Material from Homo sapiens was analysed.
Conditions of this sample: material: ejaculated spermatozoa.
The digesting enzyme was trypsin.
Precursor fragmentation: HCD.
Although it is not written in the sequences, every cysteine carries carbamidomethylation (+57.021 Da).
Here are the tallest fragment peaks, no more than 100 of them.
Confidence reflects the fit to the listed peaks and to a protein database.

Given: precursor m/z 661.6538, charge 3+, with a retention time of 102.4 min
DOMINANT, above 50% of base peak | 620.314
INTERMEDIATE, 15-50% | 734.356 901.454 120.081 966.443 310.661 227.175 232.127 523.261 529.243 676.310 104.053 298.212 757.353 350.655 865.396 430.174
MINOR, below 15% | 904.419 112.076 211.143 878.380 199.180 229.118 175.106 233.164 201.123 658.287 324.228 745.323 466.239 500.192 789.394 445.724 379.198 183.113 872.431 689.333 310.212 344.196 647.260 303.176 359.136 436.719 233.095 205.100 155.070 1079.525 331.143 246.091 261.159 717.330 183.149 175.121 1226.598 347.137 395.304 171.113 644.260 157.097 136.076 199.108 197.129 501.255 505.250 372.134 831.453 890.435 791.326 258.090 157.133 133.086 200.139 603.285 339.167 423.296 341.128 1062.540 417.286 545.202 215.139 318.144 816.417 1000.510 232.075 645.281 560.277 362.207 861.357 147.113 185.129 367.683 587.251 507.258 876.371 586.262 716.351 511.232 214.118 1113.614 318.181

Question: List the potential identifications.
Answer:
- LDPTCAVFITMNPGYAGR: 99%

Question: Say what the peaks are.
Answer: 104.053 immonium M; 120.081 immonium F; 136.076 immonium Y; 171.113 internal AV; 175.121 y1; 197.129 internal IT-H2O; 199.108 internal PT; 201.123 a2; 205.100 internal TM-CO; 215.139 internal IT; 229.118 b2; 232.075 internal CA; 233.095 internal TM; 233.164 internal FI-CO; 246.091 internal MN; 261.159 internal FI; 303.176 y3; 310.661 y6^2+; 318.144 internal PGY; 318.181 internal AVF; 331.143 internal CAV; 341.128 internal PTC-H2O; 344.196 internal FIT-H2O; 347.137 internal TMN; 359.136 internal PTC; 362.207 internal FIT; 367.683 y7^2+; 430.174 internal PTCA; 466.239 y4; 523.261 y5; 529.243 internal PTCAV; 587.251 b5; 603.285 y6-NH3; 620.314 y6; 658.287 b6; 676.310 internal PTCAVF; 717.330 y7-NH3; 734.356 y7; 757.353 b7; 865.396 y8; 904.419 b8; 966.443 y9; 1079.525 y10; 1226.598 y11

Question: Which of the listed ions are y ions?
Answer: y1, y3, y4, y5, y6, y7, y8, y9, y10 and y11.